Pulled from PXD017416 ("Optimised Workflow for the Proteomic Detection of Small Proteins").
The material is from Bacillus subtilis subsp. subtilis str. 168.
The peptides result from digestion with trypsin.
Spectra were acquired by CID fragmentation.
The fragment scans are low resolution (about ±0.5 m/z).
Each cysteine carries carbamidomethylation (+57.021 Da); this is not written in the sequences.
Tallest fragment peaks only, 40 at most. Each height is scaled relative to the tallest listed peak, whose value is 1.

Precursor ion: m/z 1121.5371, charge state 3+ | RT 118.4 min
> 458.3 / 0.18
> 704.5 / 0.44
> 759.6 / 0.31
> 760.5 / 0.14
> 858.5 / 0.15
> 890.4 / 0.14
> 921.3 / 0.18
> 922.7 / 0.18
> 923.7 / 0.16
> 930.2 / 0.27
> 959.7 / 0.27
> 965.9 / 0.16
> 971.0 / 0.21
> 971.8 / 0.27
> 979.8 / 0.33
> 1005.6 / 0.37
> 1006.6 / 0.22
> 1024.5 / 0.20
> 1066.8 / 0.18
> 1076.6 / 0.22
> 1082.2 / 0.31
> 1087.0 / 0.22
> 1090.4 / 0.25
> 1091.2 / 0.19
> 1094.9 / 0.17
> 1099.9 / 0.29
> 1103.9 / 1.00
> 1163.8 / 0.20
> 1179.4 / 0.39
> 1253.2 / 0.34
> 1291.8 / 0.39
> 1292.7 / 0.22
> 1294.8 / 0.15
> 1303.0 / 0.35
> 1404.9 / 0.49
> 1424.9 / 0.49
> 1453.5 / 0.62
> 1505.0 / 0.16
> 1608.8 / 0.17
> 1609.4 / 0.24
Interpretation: SAIANAEHNYEMDAN(deam)NLVISQAFVDEGPTLK
Assignment confidence: less likely
Next best: SAIANAEHNYEMDANN(deam)LVISQAFVDEGPTLK, less likely; SAIANAEHN(deam)YEMDANNLVISQAFVDEGPTLK, less likely; SAIAN(deam)AEHNYEMDANNLVISQAFVDEGPTLK, less likely
The fragments leave the site open.
Source protein: Large ribosomal subunit protein uL22 (rplV, P42060)
Location: 53-83
Protein's organism: Bacillus subtilis
Peak annotations (best match):
> 458.3 / 0.18 y4
> 704.5 / 0.44 ?
> 759.6 / 0.31 y7
> 760.5 / 0.14 y7 M+1
> 858.5 / 0.15 y8
> 890.4 / 0.14 b9-18
> 921.3 / 0.18 ?
> 922.7 / 0.18 ?
> 923.7 / 0.16 ?
> 930.2 / 0.27 ?
> 959.7 / 0.27 ?
> 965.9 / 0.16 ?
> 971.0 / 0.21 b18-18(2+)
> 971.8 / 0.27 ?
> 979.8 / 0.33 b18(2+)
> 1005.6 / 0.37 y9
> 1006.6 / 0.22 y9 M+1
> 1024.5 / 0.20 ?
> 1066.8 / 0.18 ?
> 1076.6 / 0.22 y10
> 1082.2 / 0.31 y20(2+)
> 1087.0 / 0.22 ?
> 1090.4 / 0.25 ?
> 1091.2 / 0.19 ?
> 1094.9 / 0.17 ?
> 1099.9 / 0.29 ?
> 1103.9 / 1.00 ?
> 1163.8 / 0.20 ?
> 1179.4 / 0.39 b22(2+)
> 1253.2 / 0.34 b23(2+)
> 1291.8 / 0.39 y12
> 1292.7 / 0.22 y12 M+1
> 1294.8 / 0.15 ?
> 1303.0 / 0.35 b24(2+)
> 1404.9 / 0.49 y13
> 1424.9 / 0.49 b26(2+)
> 1453.5 / 0.62 b27(2+)
> 1505.0 / 0.16 ?
> 1608.8 / 0.17 b30(2+)
> 1609.4 / 0.24 ?